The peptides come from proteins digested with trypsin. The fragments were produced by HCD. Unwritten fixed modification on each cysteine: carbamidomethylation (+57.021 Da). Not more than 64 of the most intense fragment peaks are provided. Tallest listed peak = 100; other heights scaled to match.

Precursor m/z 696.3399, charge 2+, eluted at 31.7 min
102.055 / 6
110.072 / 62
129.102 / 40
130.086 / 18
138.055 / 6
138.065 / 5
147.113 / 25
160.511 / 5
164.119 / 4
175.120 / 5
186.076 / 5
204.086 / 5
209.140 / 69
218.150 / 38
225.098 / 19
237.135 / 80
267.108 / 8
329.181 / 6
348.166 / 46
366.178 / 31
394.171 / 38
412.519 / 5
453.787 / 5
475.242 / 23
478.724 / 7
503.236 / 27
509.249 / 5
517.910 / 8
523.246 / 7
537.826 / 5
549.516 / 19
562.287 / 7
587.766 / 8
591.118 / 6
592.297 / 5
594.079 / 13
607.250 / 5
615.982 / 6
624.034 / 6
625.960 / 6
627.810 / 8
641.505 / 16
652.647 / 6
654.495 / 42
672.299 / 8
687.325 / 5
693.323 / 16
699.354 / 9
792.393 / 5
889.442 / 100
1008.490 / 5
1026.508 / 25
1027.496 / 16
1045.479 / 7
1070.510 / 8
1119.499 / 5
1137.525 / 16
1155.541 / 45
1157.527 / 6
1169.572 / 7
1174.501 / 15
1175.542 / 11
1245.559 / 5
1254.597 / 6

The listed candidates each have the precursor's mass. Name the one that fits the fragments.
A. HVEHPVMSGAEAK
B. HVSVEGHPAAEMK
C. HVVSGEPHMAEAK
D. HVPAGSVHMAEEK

The peptide is HVEHPVMSGAEAK (A).

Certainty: confident, 99%
What each peak is: 889.442 y9, 237.135 b2, 209.140 a2, 110.072 H immonium, 348.166 b3-H2O, 1155.541 y11, 129.102 y1-H2O, 218.150 y2, 366.178 b3, 503.236 b4, 147.113 y1, 1026.508 y10, 475.242 y5, 130.086 y1-NH3, 693.323 y7, 1137.525 y11-H2O, 699.354 b6, 587.766 b11²⁺, 627.810 y12²⁺, 267.108 internal-EH, 1045.479 b10, 478.724 b9-H2O²⁺, 523.246 b10²⁺, 562.287 y6, 329.181 y3-H2O, 1254.597 y12, 102.055 E immonium, 1008.490 y10-H2O, 792.393 y8, 1245.559 b12, 687.325 parent-H2O²⁺